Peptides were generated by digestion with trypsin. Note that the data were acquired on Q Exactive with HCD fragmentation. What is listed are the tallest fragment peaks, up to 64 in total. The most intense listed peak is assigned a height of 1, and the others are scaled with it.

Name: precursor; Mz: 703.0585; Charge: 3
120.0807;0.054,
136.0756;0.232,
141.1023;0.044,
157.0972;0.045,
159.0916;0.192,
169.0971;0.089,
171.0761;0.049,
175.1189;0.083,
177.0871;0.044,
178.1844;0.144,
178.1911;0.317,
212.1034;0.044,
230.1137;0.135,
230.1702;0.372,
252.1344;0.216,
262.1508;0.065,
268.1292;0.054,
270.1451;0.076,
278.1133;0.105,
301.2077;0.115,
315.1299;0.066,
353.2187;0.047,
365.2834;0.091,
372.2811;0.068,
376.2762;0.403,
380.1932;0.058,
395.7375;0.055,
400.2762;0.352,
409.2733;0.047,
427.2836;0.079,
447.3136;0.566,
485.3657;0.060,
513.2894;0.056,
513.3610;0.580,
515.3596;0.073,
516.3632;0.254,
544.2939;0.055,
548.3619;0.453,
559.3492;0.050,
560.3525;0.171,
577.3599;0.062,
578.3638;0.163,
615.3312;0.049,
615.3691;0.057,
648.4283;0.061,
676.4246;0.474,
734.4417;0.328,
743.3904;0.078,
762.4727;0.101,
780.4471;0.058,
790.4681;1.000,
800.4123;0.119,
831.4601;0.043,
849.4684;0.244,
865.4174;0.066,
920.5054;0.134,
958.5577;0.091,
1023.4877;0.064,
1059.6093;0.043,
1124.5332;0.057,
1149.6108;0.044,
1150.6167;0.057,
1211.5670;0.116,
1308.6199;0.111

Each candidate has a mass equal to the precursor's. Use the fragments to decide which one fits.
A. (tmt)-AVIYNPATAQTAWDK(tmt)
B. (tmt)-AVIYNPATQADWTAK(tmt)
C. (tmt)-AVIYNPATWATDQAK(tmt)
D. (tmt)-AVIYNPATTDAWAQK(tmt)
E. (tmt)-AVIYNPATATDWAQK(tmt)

Option: B; peptide: (tmt)-AVIYNPATQADWTAK(tmt). Matched fragment ions of the b and y series: 10 for A, 14 for B, 10 for C, 9 for D and 9 for E.

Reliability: 0.99
Fragment assignments:
m/z 376.2762: y_1
m/z 447.3136: y_2
m/z 548.3619: y_3
m/z 734.4417: y_4
m/z 849.4684: y_5
m/z 920.5054: y_6
m/z 1149.6108: y_8
m/z 301.2077: b_1
m/z 400.2762: b_2
m/z 513.3610: b_3
m/z 676.4246: b_4
m/z 790.4681: b_5
m/z 958.5577: b_7
m/z 1059.6093: b_8
m/z 831.4601: y_5-H2O
m/z 372.2811: a_2
m/z 485.3657: a_3
m/z 648.4283: a_4
m/z 762.4727: a_5
m/z 141.1023: internal PA-CO
m/z 169.0971: internal PA
m/z 212.1034: internal NP
m/z 230.1137: internal TQ
m/z 252.1344: internal PAT-H2O
m/z 270.1451: internal PAT
m/z 278.1133: internal YN
m/z 315.1299: internal QAD
m/z 136.0756: Y immonium
m/z 159.0916: W immonium
m/z 230.1702: whole tag
m/z 1150.6167: y_8 iso1